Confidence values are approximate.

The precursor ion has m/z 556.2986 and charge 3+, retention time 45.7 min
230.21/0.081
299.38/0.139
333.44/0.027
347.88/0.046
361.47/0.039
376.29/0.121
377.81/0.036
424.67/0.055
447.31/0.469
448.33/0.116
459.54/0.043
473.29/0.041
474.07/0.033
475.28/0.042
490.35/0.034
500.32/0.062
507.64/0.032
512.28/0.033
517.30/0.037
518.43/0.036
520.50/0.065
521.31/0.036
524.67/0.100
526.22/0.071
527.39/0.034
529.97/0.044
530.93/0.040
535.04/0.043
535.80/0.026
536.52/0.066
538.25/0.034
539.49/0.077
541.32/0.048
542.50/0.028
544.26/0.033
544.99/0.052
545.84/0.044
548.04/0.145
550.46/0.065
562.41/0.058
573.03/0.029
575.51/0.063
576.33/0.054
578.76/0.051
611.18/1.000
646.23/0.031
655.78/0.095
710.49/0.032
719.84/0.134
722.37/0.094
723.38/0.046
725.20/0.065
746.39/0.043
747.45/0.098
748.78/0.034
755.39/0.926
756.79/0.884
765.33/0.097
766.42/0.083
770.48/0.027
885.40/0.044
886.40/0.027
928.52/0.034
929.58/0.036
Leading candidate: [TMT6plex]-MRPPAYC[Carbamidomethyl]DAK[TMT6plex]
Posterior probability: 99%
Mass error: +0.2 ppm
Bonds covered: 6 of 9
Protein: Annexin A6 (ANXA6, P08133)
Residues: 90-99
Measured neutral mass: 1665.874 Da
Specificity: one end was not made by the enzyme
Stretches of unproven order: M1-R2, P3-A5
Fragment matches:
m/z 376.29: y1
m/z 447.31: y2
m/z 562.41: y3
m/z 722.37: y4
m/z 885.40: y5
m/z 517.30: b2
m/z 611.18: b8(2+)
m/z 448.33: y2+i
m/z 723.38: y4+i
m/z 886.40: y5+i

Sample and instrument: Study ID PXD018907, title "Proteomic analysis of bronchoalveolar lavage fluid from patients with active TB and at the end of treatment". Sample from Homo sapiens. Protease for the digest: trypsin. Precursors were fragmented using CID; instrument: Orbitrap Fusion Lumos. MS2 resolution: low (0.5 m/z tolerance).